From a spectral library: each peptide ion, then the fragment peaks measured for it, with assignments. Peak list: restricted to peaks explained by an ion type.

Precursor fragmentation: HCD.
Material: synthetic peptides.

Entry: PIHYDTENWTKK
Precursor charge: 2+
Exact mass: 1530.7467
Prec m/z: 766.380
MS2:
110.071,100(imm. H) 129.102,72(y1-H2O) 130.086,14(y1-NH3) 136.075,11(imm. Y)
147.112,21(y1) 159.091,28(imm. W) 183.148,30(a2) 212.138,9(internal-TK-H2O)
230.148,17(internal-TK) 244.091,9(internal-EN) 251.149,15(internal-IH) 273.132,30(internal-HY-CO)
275.207,26(y2) 301.129,35(internal-HY) 348.201,29(b3) 376.256,12(y3)
416.157,11(internal-HYD) 511.264,8(b4) 626.298,7(b5) 661.310,23(y10++)
805.426,11(y6) 906.463,16(y7) 970.441,12(b8) 1021.502,14(y8)
1184.565,26(y9) 1239.557,8(b10-H2O)
Probability: 99%

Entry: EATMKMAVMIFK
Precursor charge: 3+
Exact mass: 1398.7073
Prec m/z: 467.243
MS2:
120.081,36(imm. F) 129.102,85(y1-H2O) 130.086,15(y1-NH3) 147.113,39(y1)
173.092,20(a2) 183.076,11(b2-H2O) 201.086,5(b2) 203.121,7(internal-VM-CO)
217.136,26(internal-MI-CO) 231.115,10(internal-VM) 233.165,14(internal-IF-CO) 245.131,20(internal-MI)
260.142,12(internal-MK) 261.161,5(internal-IF) 269.656,5(y4++) 272.133,5(b5-H2O++)
276.170,14(y2-H2O) 284.124,13(b3-H2O) 294.181,100(y2) 302.155,14(internal-MAV)
331.180,8(internal-KMA) 344.200,7(internal-VMI) 407.265,46(y3) 415.164,15(b4-H2O)
430.249,8(internal-KMAV) 484.277,10(y8++) 538.305,75(y4) 543.259,28(b5-H2O)
600.320,7(y10++) 637.374,27(y5) 674.294,29(b6-H2O) 708.411,29(y6)
745.336,39(b7-H2O) 839.450,20(y7) 844.408,6(b8-H2O) 967.544,7(y8)
Probability: 99%

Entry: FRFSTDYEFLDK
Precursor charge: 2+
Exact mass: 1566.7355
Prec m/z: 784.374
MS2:
102.055,4(imm. E) 120.081,75(imm. F) 129.102,28(y1-H2O) 130.086,28(y1-NH3)
136.076,21(imm. Y) 147.113,35(y1) 229.118,2(internal-LD) 233.165,8(internal-FL-CO)
235.108,3(internal-FS) 244.128,9(y2-H2O) 245.110,7(y2-NH3) 249.123,2(internal-EF-CO)
261.159,4(internal-FL) 262.139,57(y2) 265.118,2(internal-YE-CO) 277.118,2(internal-EF)
287.150,27(b2-NH3) 293.113,8(internal-YE) 304.176,8(b2) 375.224,17(y3)
376.184,3(internal-FLD) 377.681,2(b6++) 434.220,6(b3-NH3) 440.182,3(internal-YEF)
451.184,3(internal-FSTD) 459.208,3(b7++) 509.189,2(internal-TDYE) 522.294,12(y4)
639.324,2(b5) 651.336,2(y5) 736.341,4(b6-H2O) 737.327,4(b6-NH3)
754.351,100(b6) 814.396,4(y6) 900.394,3(b7-NH3) 917.415,29(b7)
1018.461,37(a8) 1028.448,2(b8-H2O) 1029.433,3(b8-NH3) 1046.457,88(b8)
1165.531,37(a9) 1193.525,26(b9) 1278.612,22(a10) 1306.609,4(b10)
1421.630,12(b11)
Probability: 99%

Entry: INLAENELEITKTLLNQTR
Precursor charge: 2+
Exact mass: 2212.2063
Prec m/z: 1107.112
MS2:
175.119,15(y1) 200.139,11(a2) 211.108,8(b2-NH3) 228.134,90(b2)
244.092,11(internal-EN) 276.167,7(y2) 299.173,17(internal-NLA) 314.171,10(internal-LAE)
315.129,6(internal-AEN) 341.219,39(b3) 357.179,10(internal-NEL) 412.256,13(b4)
428.213,15(internal-NLAE) 444.172,7(internal-AENE) 513.303,6(a5) 518.268,25(y4)
541.301,6(b5) 631.349,29(y5) 744.436,26(y6) 767.359,18(b7-NH3)
784.386,23(b7) 828.456,6(y7-NH3) 836.965,10(y14++) 845.483,63(y7)
892.492,6(y15-H2O++) 897.472,8(b8) 901.485,7(y15++) 937.013,19(y16++)
973.585,41(y8) 993.545,13(y17++) 1009.490,7(b9-NH3) 1026.501,10(b9)
1050.572,9(y18++) 1057.598,6(y9-NH3) 1074.625,100(y9) 1098.098,9(prec-H2O++)
1098.602,21(prec-NH3++) 1170.695,9(y10-NH3) 1187.713,66(y10) 1299.734,7(y11-NH3)
1316.749,76(y11) 1429.839,54(y12) 1558.872,23(y13) 1655.886,10(y14-NH3)
1672.931,27(y14) 1784.952,7(y15-NH3) 1801.984,25(y15) 1873.009,10(y16)
Probability: 99%